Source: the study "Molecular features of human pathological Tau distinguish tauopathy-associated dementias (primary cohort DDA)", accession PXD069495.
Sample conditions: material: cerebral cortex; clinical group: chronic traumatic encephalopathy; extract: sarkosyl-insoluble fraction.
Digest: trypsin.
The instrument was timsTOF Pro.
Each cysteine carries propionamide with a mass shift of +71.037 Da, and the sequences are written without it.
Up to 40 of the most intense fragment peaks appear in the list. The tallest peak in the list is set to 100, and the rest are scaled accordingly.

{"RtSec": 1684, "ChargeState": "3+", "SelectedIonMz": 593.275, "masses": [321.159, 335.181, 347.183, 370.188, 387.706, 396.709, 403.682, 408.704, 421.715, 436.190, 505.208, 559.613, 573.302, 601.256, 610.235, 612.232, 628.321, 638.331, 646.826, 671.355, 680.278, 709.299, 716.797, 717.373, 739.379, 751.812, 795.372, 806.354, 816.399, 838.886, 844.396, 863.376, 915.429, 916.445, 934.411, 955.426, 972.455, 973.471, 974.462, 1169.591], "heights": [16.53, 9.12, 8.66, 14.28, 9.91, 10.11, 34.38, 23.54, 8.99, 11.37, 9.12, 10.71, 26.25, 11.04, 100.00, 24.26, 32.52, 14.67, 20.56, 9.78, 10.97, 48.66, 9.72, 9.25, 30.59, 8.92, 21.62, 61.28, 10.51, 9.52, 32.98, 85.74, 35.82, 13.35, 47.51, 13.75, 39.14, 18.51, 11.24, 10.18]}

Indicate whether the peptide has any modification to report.
No modifications to list.

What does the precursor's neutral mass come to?
1776.803 Da; that is (m/z − 1.00728) times 3.

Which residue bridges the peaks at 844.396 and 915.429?
For a gap of 71.033, the match is alanine (A), with residue mass 71.037.

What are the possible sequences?
TSIRDPCAGPVCDCK
Match confidence: secure
Next best: -

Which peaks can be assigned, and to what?
321.159 y2, 403.682 y6^2, 436.190 y3, 573.302 b5, 610.235 y4, 709.299 y5, 795.372 y13^2, 806.354 y6, 816.399 a7, 838.886 y14^2, 844.396 b7, 863.376 y7, 915.429 b8, 934.411 y8, 955.426 b9-17, 972.455 b9

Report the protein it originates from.
Voltage-dependent calcium channel subunit alpha-2/delta-1 (CACNA2D1, P54289), residues 828 to 842.